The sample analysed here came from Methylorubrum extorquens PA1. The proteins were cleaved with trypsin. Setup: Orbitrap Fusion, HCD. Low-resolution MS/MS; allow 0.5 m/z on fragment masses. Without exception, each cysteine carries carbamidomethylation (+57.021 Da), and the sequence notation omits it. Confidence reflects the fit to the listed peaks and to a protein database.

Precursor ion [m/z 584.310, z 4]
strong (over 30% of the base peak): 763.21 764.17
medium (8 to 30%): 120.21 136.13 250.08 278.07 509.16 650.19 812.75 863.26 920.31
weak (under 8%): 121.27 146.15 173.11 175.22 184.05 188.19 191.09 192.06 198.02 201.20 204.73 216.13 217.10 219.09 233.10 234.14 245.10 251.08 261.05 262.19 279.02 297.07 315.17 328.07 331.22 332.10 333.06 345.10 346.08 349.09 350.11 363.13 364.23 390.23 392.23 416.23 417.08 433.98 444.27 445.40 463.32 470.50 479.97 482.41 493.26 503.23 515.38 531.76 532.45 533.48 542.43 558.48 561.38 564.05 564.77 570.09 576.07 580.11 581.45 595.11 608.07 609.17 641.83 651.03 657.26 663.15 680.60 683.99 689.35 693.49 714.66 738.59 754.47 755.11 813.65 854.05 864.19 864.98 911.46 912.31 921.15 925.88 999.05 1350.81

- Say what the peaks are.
  175.22 [y1]; 515.38 [y4]; 482.41 [y8++]; 581.45 [y10++]; 650.19 [y11++]; 763.21 [y13++]; 509.16 [y13+++]; 812.75 [y14++]; 863.26 [y15++]; 920.31 [y16++]; 278.07 [b2]; 349.09 [b3]; 261.05 [b2-NH3]; 250.08 [a2]; 120.21 [immonium F]; 136.13 [immonium Y]; 350.11 [b3 isotope]

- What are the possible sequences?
  NYAFNTVPEHVVGLMFALRR (prob. 99%)

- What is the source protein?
  D-2-hydroxyacid dehydrogenase (KEC54_10190, A0AAX3WJW5), residues 96 to 115 (other genes whose proteins hold it: 1).